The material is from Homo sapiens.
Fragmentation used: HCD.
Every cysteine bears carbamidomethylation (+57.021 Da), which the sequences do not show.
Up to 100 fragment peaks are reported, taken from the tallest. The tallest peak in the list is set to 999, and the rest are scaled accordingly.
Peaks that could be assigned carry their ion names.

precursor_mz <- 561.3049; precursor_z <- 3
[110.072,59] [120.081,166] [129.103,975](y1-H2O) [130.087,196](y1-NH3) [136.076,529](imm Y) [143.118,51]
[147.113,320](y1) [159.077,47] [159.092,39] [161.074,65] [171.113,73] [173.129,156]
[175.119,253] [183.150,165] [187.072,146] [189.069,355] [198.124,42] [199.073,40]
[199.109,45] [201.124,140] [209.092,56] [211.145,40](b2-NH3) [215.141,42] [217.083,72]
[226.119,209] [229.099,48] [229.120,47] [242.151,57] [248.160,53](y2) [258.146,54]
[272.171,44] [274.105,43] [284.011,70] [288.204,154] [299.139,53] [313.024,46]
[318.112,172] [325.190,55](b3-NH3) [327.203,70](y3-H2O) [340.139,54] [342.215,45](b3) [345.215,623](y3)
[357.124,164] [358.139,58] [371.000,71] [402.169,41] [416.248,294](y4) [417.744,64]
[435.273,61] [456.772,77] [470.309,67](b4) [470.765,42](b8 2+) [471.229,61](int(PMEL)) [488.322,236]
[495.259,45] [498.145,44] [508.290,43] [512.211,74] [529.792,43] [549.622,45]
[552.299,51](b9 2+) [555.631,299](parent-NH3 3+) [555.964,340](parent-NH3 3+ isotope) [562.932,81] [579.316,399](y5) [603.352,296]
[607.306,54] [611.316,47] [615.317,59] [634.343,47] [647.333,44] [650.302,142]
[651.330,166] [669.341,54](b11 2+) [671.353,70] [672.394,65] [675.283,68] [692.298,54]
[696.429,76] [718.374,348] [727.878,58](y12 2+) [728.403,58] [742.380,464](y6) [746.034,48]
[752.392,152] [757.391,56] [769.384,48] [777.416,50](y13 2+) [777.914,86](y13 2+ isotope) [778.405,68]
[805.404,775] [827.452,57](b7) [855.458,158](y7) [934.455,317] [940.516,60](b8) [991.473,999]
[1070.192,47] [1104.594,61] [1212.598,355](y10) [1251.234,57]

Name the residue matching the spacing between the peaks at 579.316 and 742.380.
For a gap of 163.064, the match is tyrosine (Y), with residue mass 163.063.

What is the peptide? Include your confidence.
KVNKPMELYYAPTK
Probability: 99%

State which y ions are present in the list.
y1, y2, y3, y4, y5, y6, y7, y10, y12 and y13.